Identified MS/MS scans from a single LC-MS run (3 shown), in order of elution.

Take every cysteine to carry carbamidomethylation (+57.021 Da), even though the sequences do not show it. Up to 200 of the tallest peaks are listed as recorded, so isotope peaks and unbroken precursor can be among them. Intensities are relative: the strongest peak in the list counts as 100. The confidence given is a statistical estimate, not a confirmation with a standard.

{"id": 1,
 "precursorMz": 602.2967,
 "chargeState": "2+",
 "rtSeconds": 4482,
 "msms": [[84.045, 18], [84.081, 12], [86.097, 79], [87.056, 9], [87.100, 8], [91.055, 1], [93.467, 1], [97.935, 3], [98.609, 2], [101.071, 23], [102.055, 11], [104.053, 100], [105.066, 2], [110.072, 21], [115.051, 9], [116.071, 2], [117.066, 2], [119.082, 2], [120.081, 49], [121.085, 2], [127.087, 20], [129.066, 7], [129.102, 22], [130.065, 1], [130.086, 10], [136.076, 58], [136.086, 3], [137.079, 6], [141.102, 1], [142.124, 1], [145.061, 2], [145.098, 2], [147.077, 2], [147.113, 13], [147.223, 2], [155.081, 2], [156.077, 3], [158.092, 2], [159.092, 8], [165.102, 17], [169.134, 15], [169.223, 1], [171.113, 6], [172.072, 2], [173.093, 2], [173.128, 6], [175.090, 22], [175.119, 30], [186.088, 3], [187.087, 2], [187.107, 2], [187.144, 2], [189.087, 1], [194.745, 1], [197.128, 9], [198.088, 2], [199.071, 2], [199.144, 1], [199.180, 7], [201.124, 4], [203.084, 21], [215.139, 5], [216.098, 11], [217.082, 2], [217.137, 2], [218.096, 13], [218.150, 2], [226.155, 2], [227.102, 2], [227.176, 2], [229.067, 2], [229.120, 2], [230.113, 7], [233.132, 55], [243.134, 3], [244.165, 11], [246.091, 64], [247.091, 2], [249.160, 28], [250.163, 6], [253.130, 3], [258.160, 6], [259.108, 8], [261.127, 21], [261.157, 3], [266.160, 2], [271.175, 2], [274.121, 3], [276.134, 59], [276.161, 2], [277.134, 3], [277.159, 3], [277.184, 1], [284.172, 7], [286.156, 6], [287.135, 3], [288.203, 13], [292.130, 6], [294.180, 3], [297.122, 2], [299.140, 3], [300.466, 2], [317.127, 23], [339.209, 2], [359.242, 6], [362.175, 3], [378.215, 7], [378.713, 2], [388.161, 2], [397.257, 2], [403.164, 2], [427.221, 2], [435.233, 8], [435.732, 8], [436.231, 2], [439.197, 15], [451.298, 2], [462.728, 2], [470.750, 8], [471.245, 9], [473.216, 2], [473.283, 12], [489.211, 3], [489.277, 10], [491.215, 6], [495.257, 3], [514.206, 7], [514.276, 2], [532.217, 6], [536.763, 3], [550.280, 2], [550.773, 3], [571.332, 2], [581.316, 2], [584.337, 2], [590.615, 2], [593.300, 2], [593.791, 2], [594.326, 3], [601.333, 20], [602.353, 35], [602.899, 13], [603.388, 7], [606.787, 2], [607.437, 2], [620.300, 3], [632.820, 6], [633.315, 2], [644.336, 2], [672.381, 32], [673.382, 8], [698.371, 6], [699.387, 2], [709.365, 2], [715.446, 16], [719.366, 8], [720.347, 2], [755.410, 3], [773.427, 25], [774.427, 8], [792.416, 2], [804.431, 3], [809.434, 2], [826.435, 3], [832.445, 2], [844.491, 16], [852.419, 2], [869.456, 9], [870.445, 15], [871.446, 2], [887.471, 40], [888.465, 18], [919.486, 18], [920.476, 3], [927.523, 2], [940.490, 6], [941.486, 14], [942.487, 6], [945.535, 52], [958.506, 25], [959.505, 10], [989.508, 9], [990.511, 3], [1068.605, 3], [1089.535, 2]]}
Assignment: [Carbamyl]-AMANTAQNALR
Assignment confidence: 85%
Residues the ladder does not order: A6-Q7
Fragment annotation: y1 = 175.119, y2 = 288.203, y3 = 359.242, y4 = 473.283, y6 = 672.381, y7 = 773.427, y8 = 887.471, y9 = 958.506, b1 = 115.051, b2 = 246.091, b3 = 317.127, b5 = 532.217, y1-NH3 = 158.092, y2-NH3 = 271.175, y7-H2O = 755.410, y7-H2O^2 = 378.215, y8-H2O = 869.456, y8-NH3 = 870.445, y8-H2O^2 = 435.233, y9-H2O = 940.490, y9-NH3 = 941.486, y9-H2O^2 = 470.750, y9-NH3^2 = 471.245, y10-NH3^2 = 536.763, b5-H2O = 514.206, a1 = 87.056, a2 = 218.096, prec-H2O^2 = 593.300, prec-NH3^2 = 593.791, int. TA-CO = 145.098, int. TA-H2O = 155.081, int. TA = 173.093, int. MA-CO = 175.090, int. AN = 186.088, int. NT-H2O = 198.088, int. MA = 203.084, int. NT = 216.098, int. ANT = 287.135, imm(Q-NH3) = 84.045, imm(L/I) = 86.097, imm(Q) = 101.071, imm(M) = 104.053, imm(L/I) M+1 = 87.100, y7-H2O^2 M+1 = 378.713, y8-H2O^2 M+1 = 435.732, y8-H2O^2 M+2 = 436.231, y6 M+1 = 673.382, y7 M+1 = 774.427, y8-NH3 M+1 = 871.446, y9-NH3 M+1 = 942.487, y9 M+1 = 959.505

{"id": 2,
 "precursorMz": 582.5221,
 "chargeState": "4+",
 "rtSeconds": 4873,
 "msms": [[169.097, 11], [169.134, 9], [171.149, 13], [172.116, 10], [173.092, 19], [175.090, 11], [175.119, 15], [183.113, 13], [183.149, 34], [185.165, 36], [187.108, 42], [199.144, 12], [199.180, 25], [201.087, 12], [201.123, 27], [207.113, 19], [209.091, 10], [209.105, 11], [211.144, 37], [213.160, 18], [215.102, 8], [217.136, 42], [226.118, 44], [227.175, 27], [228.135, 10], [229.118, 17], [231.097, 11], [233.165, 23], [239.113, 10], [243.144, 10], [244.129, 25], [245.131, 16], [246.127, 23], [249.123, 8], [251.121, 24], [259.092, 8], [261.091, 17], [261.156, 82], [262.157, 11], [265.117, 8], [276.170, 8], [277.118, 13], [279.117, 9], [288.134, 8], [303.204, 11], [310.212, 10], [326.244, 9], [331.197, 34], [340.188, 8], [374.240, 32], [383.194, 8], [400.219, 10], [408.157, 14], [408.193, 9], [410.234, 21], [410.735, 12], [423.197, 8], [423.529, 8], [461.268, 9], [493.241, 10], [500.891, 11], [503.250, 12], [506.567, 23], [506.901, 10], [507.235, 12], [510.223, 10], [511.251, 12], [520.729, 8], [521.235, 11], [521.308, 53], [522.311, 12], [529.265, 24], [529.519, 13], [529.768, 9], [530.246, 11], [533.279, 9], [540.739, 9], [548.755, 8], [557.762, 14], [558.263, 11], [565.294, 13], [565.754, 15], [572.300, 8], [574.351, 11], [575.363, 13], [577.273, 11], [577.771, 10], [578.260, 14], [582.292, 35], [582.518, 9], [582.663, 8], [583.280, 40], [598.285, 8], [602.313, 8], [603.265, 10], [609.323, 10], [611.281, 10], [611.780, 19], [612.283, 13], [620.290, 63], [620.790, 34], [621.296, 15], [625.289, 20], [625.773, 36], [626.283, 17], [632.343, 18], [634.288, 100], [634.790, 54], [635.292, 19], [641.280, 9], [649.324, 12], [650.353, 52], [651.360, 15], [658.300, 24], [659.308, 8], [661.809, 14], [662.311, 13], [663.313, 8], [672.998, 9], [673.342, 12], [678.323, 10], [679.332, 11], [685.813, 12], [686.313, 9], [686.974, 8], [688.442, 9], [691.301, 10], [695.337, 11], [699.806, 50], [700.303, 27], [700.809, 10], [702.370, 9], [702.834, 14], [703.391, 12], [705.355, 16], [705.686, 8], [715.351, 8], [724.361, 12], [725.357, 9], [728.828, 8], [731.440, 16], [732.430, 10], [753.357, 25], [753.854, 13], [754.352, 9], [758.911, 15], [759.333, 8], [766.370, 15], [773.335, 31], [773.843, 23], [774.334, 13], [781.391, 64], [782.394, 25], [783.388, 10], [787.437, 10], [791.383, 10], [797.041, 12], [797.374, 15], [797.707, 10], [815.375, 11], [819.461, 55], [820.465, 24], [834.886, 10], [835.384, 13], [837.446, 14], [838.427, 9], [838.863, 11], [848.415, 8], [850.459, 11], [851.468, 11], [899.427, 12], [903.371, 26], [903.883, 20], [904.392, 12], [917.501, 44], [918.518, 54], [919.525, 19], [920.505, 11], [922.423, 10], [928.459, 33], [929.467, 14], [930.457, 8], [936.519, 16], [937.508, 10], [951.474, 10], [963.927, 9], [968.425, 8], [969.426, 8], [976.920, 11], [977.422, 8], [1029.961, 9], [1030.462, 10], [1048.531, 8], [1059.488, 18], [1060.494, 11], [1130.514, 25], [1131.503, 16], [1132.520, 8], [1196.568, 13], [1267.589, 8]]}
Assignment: KAAEEEYTHAHMFMEFLNK isolated at M+1
Assignment confidence: 99%
Taxon: Nematostella vectensis; Residues the ladder does not order: K1-E4, N18-K19
Fragment annotation: y2 = 261.156, y3 = 374.240, y4 = 521.308, y5 = 650.353, y6 = 781.391, y7 = 928.459, y9 = 1196.568, y11^2 = 702.834, y12^2 = 753.357, y13^2 = 834.886, y15^2 = 963.927, b4 = 400.219, b5 = 529.265, b6 = 658.300, b8 = 922.423, b9 = 1059.488, b9^2 = 530.246, b10 = 1130.514, b10^2 = 565.754, b11 = 1267.589, b11^2 = 634.288, b11^3 = 423.197, b12^2 = 699.806, b13^2 = 773.335, b14^2 = 838.863, b16^2 = 976.920, y2-H2O = 243.144, y2-NH3 = 244.129, y5-H2O = 632.343, b2-NH3 = 183.113, b4-NH3 = 383.194, b5-H2O = 511.251, b6-NH3 = 641.280, b9-H2O^2 = 521.235, b11-H2O^2 = 625.289, b11-NH3^2 = 625.773, b12-NH3^2 = 691.301, int. FME = 408.157, b11^3 M+1 = 423.529, y4 M+1 = 522.311, b11^2 M+1 = 634.790, b11^2 M+2 = 635.292, y5 M+1 = 651.360, b6 M+1 = 659.308, b12^2 M+1 = 700.303, b12^2 M+2 = 700.809, y12^2 M+1 = 753.854, y12^2 M+2 = 754.352, b13^2 M+1 = 773.843, y6 M+1 = 782.394, y13^2 M+1 = 835.384, y7 M+1 = 929.467, b16^2 M+1 = 977.422, b9 M+1 = 1060.494

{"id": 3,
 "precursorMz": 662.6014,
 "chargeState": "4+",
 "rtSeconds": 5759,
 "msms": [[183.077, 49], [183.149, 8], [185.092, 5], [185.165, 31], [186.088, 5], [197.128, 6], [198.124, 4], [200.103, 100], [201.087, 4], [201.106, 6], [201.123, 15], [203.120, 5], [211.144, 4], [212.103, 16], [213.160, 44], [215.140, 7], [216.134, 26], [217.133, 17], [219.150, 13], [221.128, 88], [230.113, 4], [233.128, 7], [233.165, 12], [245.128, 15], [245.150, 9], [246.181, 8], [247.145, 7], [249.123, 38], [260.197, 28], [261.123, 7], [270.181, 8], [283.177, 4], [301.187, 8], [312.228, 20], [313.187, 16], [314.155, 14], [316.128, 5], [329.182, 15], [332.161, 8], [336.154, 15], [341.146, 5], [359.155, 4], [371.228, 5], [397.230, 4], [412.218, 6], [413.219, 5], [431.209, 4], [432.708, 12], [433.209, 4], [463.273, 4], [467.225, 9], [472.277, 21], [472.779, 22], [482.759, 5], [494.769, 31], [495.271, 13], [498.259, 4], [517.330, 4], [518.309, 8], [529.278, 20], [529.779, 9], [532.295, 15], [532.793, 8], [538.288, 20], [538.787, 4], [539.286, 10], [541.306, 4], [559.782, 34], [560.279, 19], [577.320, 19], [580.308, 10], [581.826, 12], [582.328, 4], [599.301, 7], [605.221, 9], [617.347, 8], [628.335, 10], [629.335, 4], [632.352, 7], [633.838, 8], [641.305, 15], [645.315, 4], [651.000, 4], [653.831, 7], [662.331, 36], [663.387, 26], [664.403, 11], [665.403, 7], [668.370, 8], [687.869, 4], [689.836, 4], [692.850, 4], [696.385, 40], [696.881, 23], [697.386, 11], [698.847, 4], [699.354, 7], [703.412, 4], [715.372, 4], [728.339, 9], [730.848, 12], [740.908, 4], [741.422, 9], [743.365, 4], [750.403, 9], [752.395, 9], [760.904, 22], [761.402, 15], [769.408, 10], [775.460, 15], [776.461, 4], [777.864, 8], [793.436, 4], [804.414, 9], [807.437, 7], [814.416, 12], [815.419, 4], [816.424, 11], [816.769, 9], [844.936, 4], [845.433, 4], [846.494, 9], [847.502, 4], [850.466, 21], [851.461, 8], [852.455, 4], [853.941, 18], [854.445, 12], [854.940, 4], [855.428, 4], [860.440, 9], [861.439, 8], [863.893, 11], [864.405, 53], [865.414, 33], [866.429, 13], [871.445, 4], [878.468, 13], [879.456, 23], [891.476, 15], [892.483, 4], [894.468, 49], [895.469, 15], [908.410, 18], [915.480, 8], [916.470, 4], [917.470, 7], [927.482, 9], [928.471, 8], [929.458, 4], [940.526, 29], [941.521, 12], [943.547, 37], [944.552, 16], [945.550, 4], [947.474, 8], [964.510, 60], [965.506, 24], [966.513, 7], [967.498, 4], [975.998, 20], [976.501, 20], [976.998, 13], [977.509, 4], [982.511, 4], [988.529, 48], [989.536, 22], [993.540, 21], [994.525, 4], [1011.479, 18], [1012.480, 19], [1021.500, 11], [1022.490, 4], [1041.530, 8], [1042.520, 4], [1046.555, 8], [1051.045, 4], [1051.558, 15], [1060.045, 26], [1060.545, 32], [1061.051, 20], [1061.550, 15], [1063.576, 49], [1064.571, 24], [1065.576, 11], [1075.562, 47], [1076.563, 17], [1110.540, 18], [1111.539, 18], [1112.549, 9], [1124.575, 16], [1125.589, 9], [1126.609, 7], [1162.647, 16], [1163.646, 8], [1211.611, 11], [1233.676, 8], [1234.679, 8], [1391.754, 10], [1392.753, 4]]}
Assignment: AQISKPAPFWEGTAVVNGEFKELK isolated at M+1
Assignment confidence: 99%
Taxon: Nematostella vectensis; Residues the ladder does not order: A1-Q2, S4-K5, P6-A7, G12-T13, K21-E22, L23-K24
Fragment annotation: y2 = 260.197, y4 = 517.330, y5 = 664.403, y7 = 850.466, y8 = 964.510, y8^2 = 482.759, y9 = 1063.576, y9^2 = 532.295, y10 = 1162.647, y10^2 = 581.826, y11 = 1233.676, y11^2 = 617.347, y13 = 1391.754, y13^2 = 696.385, y14^2 = 760.904, y15^2 = 853.941, y17^2 = 975.998, y17^3 = 651.000, y19^2 = 1060.045, b2 = 200.103, b3 = 313.187, b8^2 = 397.230, b9 = 940.526, b10 = 1126.609, b18^2 = 927.482, y3-H2O = 371.228, y8-NH3 = 947.474, y9-NH3 = 1046.555, y13-NH3^2 = 687.869, y14-NH3^2 = 752.395, y15-H2O^2 = 844.936, y17-NH3^2 = 967.498, y19-H2O^2 = 1051.045, b2-NH3 = 183.077, b13-NH3^2 = 698.847, int. GTA-H2O = 212.103, int. GTA = 230.113, int. AVV = 270.181, int. QIS = 329.182, int. EGTA = 359.155, int. PAPF = 413.219, int. PFW = 431.209, int. PAPFW = 599.301, int. PAPFWE = 728.339, b2 M+1 = 201.106, y9^2 M+1 = 532.793, y10^2 M+1 = 582.328, y5 M+1 = 665.403, y13^2 M+1 = 696.881, y13^2 M+2 = 697.386, b13-NH3^2 M+1 = 699.354, y14^2 M+1 = 761.402, y15-H2O^2 M+1 = 845.433, y15^2 M+1 = 854.445, y15^2 M+2 = 854.940, y8 M+1 = 965.506, y8 M+2 = 966.513, y17^2 M+1 = 976.501, y17^2 M+2 = 976.998, y19^2 M+1 = 1060.545, y19^2 M+2 = 1061.051, y19^2 M+3 = 1061.550, y9 M+1 = 1064.571, y9 M+2 = 1065.576, y10 M+1 = 1163.646, y11 M+1 = 1234.679, y13 M+1 = 1392.753

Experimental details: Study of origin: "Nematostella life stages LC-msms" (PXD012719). Sample: Nematostella vectensis. Protease used: trypsin. These are HCD spectra acquired on Q Exactive.